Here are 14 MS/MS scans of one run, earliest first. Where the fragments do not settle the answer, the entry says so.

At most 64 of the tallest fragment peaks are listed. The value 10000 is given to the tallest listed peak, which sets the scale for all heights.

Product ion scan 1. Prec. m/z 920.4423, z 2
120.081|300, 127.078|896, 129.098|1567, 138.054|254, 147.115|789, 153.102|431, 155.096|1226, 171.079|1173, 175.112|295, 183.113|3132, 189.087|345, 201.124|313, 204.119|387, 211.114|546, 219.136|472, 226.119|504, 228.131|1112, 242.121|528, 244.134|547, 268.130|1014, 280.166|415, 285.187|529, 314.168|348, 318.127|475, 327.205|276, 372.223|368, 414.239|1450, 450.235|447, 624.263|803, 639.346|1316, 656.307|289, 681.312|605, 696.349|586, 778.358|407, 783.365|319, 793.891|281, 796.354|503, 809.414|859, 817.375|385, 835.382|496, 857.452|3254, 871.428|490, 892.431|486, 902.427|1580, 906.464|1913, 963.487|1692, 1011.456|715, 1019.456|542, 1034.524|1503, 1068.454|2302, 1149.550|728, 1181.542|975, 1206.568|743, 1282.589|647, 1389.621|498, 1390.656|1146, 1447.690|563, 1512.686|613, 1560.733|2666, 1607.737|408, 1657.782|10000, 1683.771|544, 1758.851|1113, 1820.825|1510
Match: VQVTETIGSQDSSSASSR isolated at M+1 (90%)
Peak annotations:
228.13 → b2
327.21 → b3
681.31 → y7
796.35 → y8
1068.45 → y11
1181.54 → y12
1282.59 → y13
1512.69 → y15
1560.73 → b16-17

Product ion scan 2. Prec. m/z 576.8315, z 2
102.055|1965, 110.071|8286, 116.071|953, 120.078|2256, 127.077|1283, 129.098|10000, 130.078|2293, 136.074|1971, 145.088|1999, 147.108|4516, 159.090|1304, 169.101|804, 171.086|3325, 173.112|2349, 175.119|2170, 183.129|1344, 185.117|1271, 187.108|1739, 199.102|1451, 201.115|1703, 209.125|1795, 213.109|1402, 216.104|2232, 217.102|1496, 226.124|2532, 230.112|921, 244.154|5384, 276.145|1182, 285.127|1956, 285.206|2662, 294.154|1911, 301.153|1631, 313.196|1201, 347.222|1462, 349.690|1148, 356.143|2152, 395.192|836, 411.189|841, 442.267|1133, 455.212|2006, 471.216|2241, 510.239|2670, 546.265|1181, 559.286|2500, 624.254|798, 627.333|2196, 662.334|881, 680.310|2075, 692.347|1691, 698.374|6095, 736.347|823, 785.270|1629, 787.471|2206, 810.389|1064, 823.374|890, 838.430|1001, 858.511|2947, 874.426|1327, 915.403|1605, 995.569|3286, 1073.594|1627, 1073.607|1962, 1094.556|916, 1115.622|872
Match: GVHAGGNVISLK isolated at M+1 (60%)
Peak annotations:
110.07 → Imm-H
276.15 → b3-18
294.15 → b3
347.22 → y3
692.35 → b8
787.47 → y8
858.51 → y9
995.57 → y10

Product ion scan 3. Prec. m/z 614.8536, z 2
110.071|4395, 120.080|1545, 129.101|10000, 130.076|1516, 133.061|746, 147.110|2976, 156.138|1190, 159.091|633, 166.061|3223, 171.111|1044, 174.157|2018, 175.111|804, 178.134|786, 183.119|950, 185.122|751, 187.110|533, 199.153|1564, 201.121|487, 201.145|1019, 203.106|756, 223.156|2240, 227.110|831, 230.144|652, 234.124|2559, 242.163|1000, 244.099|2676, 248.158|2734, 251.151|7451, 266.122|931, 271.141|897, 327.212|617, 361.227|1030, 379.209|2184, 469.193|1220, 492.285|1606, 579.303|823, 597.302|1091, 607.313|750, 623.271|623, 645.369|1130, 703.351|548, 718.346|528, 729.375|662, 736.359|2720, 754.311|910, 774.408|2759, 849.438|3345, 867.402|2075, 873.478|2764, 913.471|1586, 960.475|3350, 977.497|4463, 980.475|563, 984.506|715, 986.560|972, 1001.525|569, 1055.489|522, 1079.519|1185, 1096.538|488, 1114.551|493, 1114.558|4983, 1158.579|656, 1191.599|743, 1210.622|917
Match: LIQVANAELEK isolated at M+1 (80%)
Peak annotations:
129.10 → y1-18
147.11 → y1
703.35 → y6
774.41 → y7
873.48 → y8
984.51 → y9-17
1001.53 → y9

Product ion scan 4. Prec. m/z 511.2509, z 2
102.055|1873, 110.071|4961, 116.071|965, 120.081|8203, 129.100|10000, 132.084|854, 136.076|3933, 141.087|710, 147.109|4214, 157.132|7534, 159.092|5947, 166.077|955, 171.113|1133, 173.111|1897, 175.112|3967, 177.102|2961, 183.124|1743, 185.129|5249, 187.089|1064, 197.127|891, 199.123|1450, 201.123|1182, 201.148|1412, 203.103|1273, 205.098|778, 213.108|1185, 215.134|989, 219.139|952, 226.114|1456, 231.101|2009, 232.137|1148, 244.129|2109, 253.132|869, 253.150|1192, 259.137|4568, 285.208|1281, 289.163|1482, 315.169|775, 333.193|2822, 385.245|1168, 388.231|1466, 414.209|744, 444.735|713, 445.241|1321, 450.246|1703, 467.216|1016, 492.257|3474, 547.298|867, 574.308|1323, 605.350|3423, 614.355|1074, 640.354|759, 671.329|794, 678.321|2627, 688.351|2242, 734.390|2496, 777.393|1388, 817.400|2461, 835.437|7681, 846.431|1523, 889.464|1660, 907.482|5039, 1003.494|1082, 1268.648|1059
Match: GFENWVGGR (85%)
Peak annotations:
102.06 → Imm-E
120.08 → Imm-F
159.09 → Imm-W
177.10 → a2
187.09 → b2-18
205.10 → b2
232.14 → y2
289.16 → y3
388.23 → y4
574.31 → y5
671.33 → y6-17
688.35 → y6
817.40 → y7

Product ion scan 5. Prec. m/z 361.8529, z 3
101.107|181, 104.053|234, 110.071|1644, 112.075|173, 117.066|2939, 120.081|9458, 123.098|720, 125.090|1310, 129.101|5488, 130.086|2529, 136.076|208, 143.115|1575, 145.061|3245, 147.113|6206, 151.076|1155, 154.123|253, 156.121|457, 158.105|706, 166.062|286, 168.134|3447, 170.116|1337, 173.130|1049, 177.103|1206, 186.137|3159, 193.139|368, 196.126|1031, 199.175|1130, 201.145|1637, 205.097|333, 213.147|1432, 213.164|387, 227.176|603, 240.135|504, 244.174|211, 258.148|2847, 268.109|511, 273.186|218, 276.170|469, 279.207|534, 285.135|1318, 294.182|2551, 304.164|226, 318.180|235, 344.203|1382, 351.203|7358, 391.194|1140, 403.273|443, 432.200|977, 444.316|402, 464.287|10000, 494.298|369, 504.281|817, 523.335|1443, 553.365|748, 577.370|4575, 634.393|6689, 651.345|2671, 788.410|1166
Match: FFHFISER isolated at M+1 (70%)
Peak annotations:
110.07 → Imm-H
120.08 → Imm-F
304.16 → y2
391.19 → y3
432.20 → b3
504.28 → y4
651.35 → y5
788.41 → y6

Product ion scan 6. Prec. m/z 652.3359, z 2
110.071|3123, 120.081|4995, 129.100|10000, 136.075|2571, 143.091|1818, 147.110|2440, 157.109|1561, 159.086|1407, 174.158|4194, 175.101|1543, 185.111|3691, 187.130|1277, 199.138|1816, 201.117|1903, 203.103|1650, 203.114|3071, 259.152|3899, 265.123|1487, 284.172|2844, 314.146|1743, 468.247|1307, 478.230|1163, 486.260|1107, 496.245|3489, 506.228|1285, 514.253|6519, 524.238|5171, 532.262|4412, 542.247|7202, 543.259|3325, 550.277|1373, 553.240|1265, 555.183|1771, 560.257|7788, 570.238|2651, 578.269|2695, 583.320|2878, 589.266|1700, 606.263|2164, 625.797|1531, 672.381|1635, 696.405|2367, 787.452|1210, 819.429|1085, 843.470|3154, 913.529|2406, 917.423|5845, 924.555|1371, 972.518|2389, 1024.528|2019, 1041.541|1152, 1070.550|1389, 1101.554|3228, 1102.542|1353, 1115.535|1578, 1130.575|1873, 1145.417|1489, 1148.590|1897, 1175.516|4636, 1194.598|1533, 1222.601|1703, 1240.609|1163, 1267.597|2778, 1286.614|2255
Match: TTEEFIEAVHK (80%)
Peak annotations:
110.07 → Imm-H
120.08 → Imm-F
203.10 → b2
284.17 → y2
583.32 → y5
696.41 → y6
843.47 → y7
972.52 → y8
1101.55 → y9

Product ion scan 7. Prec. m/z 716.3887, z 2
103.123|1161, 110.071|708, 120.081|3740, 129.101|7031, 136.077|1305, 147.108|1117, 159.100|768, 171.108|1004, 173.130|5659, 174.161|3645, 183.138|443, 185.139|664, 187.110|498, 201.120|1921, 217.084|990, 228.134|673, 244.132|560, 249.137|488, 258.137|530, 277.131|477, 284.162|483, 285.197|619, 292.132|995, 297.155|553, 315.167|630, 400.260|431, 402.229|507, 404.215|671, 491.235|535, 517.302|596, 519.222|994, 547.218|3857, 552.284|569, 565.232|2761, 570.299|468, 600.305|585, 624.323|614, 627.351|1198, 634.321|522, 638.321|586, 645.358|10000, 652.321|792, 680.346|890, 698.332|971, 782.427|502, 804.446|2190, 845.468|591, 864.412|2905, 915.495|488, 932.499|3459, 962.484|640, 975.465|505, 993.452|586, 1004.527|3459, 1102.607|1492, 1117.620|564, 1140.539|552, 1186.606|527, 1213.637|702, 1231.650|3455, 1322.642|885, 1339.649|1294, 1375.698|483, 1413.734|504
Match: SIGGLAESSLIDAAK (85%)
Peak annotations:
129.10 → y1-18
173.13 → a2
201.12 → b2
228.13 → IGG internal
297.16 → b4-18
315.17 → b4
404.22 → y4
517.30 → y5
804.45 → y8
915.50 → b10
1004.53 → y10
1117.62 → y11
1213.64 → y13-18
1231.65 → y13

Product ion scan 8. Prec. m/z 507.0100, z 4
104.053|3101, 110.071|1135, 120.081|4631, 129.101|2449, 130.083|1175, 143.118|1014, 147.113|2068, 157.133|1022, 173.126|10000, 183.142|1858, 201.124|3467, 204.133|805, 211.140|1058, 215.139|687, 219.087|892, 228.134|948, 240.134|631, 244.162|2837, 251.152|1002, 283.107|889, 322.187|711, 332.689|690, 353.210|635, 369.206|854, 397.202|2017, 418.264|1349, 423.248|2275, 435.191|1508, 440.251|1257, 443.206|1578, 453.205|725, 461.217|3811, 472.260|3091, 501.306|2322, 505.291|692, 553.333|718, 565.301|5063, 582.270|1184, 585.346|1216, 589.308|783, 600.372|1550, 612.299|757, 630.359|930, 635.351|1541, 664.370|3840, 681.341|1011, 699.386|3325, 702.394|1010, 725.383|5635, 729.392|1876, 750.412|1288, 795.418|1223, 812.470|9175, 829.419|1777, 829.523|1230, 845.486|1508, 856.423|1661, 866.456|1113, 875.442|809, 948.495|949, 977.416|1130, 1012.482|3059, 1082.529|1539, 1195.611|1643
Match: LHAMEVFLSEHPEWIGK isolated at M+2 (98%)
Peak annotations:
104.05 → Imm-M
110.07 → Imm-H
120.08 → Imm-F
129.10 → y1-18
147.11 → y1
204.13 → y2
251.15 → b2
322.19 → b3
582.27 → b5
589.31 → y10-18^2
681.34 → b6
729.39 → y6
866.46 → y7
1082.53 → y9
1195.61 → y10

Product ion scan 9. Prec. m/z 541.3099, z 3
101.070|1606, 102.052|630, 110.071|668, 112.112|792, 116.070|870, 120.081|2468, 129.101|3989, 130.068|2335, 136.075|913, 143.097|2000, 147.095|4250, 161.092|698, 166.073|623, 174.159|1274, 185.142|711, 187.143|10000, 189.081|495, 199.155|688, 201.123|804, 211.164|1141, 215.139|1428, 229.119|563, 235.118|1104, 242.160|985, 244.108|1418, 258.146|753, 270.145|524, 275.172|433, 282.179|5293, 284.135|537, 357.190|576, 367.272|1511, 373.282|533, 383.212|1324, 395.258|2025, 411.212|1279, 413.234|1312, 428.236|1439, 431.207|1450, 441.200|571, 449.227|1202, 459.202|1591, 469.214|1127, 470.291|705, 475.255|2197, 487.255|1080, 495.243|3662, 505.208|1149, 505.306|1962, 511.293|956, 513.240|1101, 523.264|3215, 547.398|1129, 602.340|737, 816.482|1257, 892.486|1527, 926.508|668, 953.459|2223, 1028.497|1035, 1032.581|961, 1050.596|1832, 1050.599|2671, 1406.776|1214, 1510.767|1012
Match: TIWGLPHTIDVLQK isolated at M+1 (85%)
Peak annotations:
101.07 → Imm-Q
110.07 → Imm-H
129.10 → y1-18
187.14 → a2
215.14 → b2
258.15 → y2-17
275.17 → y2
357.19 → IWG internal
383.21 → b3-18
470.29 → y4-17
816.48 → y7
1032.58 → y9-18
1050.60 → y9
1406.78 → y12

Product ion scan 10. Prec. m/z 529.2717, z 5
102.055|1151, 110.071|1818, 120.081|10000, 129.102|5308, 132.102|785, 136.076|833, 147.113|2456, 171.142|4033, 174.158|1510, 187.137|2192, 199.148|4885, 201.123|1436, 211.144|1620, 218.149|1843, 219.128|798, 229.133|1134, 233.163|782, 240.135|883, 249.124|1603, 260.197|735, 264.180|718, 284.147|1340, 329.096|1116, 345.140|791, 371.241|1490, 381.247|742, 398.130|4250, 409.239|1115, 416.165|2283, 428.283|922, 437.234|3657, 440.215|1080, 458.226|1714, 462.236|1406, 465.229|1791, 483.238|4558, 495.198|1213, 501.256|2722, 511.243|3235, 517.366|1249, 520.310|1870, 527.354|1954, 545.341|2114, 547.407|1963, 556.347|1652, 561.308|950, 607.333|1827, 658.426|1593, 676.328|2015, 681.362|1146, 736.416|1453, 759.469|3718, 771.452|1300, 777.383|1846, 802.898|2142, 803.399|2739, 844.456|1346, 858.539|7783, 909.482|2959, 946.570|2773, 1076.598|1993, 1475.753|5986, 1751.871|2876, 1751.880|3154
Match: KEFGVDTIFEDFHYEEKPLVAK isolated at M+1 (99%)
Peak annotations:
102.06 → Imm-E
110.07 → Imm-H
120.08 → Imm-F
129.10 → y1-18
136.08 → Imm-Y
147.11 → y1
201.12 → y2-17
218.15 → y2
240.14 → b2-18
264.18 → y5^2
381.25 → PLVA internal
462.24 → b4
527.35 → y5
561.31 → b5
607.33 → y10^2
676.33 → b6
777.38 → b7
802.90 → y13^2
803.40 → y13^2 13C
1076.60 → y9
1475.75 → y12
1751.87 → y14

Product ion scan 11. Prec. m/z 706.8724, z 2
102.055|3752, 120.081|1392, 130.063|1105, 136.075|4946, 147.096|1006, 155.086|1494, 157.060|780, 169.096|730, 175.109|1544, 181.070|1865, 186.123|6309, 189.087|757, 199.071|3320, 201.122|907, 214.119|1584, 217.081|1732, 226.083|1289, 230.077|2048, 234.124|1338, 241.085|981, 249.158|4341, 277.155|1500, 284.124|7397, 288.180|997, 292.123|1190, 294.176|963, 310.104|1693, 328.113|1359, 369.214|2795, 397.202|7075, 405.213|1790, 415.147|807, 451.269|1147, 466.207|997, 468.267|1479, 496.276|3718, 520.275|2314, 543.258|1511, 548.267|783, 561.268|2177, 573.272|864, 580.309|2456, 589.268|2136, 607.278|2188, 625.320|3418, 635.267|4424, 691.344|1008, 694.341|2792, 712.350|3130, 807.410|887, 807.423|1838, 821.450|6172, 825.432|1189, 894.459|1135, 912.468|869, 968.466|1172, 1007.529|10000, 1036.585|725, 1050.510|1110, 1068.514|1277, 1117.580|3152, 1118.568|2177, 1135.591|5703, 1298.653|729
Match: LYQWLQEYLR isolated at M+1 (99%)
Peak annotations:
102.06 → Imm-E
136.08 → Imm-Y
249.16 → a2
277.16 → b2
405.21 → b3
451.27 → y3
580.31 → y4
691.34 → y5-17
821.45 → y6
1007.53 → y7
1117.58 → y8-18
1118.57 → y8-17
1135.59 → y8
1298.65 → y9

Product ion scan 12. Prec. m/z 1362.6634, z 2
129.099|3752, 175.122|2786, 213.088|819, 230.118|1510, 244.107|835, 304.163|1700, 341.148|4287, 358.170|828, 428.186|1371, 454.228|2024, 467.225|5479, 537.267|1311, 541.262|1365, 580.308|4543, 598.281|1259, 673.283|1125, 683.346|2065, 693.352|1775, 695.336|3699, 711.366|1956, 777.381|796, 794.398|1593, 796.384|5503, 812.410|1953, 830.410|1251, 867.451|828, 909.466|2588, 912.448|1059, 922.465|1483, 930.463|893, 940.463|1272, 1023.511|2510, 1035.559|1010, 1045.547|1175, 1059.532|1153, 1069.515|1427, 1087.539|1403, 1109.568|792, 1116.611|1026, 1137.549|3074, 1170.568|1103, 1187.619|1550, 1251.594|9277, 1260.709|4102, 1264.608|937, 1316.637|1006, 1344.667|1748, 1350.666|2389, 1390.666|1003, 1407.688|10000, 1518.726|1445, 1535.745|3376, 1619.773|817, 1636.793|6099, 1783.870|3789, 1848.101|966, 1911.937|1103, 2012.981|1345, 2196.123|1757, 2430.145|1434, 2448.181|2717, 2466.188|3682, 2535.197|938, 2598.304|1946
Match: GLSPDQLTQFTQGVNNNLTDIYER isolated at M+1 (99%)
Peak annotations:
175.12 → y1
213.09 → PD internal
304.16 → y2
341.15 → PDQ internal
454.23 → PDQL internal
467.23 → y3
580.31 → y4
598.28 → b6
693.35 → b7-18
695.34 → y5
711.37 → b7
794.40 → b8-18
796.38 → y6
812.41 → b8
909.47 → y7
922.47 → b9-18
940.46 → b9
1023.51 → y8
1087.54 → b10
1137.55 → y9
1170.57 → b11-18
1251.59 → y10
1316.64 → b12
1350.67 → y11
1390.67 → y12-17
1407.69 → y12
1518.73 → y13-17
1535.75 → y13
1619.77 → y14-17
1636.79 → y14
1783.87 → y15
1911.94 → y16
2012.98 → y17
2448.18 → y21-18
2466.19 → y21
2535.20 → y22-18

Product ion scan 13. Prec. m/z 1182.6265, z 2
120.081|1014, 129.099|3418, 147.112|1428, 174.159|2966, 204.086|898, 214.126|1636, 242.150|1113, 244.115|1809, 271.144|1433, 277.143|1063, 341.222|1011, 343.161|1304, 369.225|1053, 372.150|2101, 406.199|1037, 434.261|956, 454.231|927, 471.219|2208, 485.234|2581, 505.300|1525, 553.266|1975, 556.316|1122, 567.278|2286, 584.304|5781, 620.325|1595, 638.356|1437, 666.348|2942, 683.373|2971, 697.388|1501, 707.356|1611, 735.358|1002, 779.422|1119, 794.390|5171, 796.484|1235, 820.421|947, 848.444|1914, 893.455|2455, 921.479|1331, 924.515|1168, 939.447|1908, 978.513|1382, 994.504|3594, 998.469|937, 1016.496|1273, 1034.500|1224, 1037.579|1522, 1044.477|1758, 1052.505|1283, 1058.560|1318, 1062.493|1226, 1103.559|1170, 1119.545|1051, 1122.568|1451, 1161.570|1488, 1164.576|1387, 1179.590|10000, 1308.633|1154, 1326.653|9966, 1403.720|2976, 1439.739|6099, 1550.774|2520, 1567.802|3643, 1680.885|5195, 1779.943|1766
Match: VNEQLVLQLFGQTVSSDASSIK isolated at M+1 (99%)
Peak annotations:
120.08 → Imm-F
147.11 → y1
242.15 → QL internal
343.16 → b3
372.15 → NEQ internal
434.26 → y4
471.22 → b4
485.23 → NEQL internal
505.30 → y5
553.27 → y11-17^2
567.28 → b5-17
584.30 → b5
620.33 → y6
666.35 → b6-17
683.37 → b6
707.36 → y7
779.42 → b7-17
794.39 → y8
893.46 → y9
924.52 → b8
994.50 → y10
1122.57 → y11
1161.57 → y12-18
1179.59 → y12
1308.63 → y13-18
1326.65 → y13
1439.74 → y14
1550.77 → y15-17
1567.80 → y15
1680.89 → y16
1779.94 → y17

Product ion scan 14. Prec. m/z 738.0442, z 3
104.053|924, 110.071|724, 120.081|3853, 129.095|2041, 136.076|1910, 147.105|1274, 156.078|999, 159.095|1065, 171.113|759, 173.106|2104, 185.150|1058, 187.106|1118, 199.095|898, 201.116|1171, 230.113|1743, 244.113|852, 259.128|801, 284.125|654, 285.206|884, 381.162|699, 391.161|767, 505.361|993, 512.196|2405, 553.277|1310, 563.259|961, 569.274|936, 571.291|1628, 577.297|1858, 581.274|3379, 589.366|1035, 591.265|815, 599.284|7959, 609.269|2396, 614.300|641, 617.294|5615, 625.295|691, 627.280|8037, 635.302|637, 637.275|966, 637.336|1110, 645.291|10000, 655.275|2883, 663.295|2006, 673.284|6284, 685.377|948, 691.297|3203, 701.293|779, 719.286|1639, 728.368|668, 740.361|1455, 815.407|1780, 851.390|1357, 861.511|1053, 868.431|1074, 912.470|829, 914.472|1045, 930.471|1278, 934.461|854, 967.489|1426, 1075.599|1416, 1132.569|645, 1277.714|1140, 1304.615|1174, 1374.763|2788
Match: VAAGTMTNLAMALVQYPDFAK (90%)
Peak annotations:
104.05 → Imm-M
120.08 → Imm-F
136.08 → Imm-Y
171.11 → b2
577.30 → y5
614.30 → b7-18
740.36 → y6
851.39 → y7-17
930.47 → b10
967.49 → y8

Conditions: Protease for the digest: trypsin.